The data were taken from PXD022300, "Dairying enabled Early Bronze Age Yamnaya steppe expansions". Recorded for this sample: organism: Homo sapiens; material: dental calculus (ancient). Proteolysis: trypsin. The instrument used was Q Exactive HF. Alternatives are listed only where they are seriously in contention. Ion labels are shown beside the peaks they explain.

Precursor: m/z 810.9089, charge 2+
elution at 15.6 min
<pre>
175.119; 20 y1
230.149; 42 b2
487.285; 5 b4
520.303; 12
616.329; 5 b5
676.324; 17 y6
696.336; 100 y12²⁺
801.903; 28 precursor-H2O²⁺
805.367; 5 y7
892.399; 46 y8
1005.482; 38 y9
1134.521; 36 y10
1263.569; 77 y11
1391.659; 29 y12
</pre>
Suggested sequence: TKKQ[+0.9840]ELSEAEQ[+0.9840]ATR
ID confidence: 99%
Elemental formula: C66H113N19O28; Error: +1.9 ppm; Intensity explained: 97%; Cleavages seen: 8 of 13; Neutral mass: 1619.803 Da; Order not shown by the fragments: T1-K2, A9-T13